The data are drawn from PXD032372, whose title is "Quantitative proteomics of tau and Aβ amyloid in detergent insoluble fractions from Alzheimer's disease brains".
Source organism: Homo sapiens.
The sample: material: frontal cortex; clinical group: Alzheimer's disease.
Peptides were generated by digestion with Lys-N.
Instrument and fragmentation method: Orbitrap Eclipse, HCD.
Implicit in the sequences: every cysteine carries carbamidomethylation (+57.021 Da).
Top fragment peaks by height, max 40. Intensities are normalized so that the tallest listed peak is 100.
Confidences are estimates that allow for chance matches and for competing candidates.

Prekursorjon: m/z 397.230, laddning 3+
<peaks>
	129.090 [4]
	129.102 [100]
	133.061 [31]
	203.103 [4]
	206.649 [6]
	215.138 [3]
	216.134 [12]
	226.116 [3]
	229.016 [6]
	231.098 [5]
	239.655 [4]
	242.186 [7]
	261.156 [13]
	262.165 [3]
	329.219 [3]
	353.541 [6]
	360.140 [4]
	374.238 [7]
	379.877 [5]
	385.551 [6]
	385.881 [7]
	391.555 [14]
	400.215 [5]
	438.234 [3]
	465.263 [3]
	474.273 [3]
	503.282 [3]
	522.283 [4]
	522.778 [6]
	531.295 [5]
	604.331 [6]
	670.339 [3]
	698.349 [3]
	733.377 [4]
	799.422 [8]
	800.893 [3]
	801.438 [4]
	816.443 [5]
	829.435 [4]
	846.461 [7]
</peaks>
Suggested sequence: KSKIETEIKN
Probability correct: 0.99
Modifications: none
Formula: C51H92N14O18
Calculated mass: 1188.6714 Da
Intensity explained: 48%
Measured neutral mass: 1188.668 Da
Order not shown by the fragments: none
Peaks accounted for: 133.061 (y1) | 391.555 (parent-NH3+++) | 261.156 (y2) | 216.134 (b2) | 799.422 (b7-NH3) | 242.186 (internal KI) | 846.461 (y7) | 374.238 (y3) | 522.778 (y9-NH3++) | 604.331 (y5) | 400.215 (b7-NH3++) | 816.443 (b7) | 531.295 (y9++) | 231.098 (internal ET) | 203.103 (internal ET-CO) | 829.435 (y7-NH3) | 360.140 (internal ETE) | 522.283 (y9-H2O++) | 733.377 (y6) | 329.219 (internal SKI) | 503.282 (y4) | 465.263 (b8++)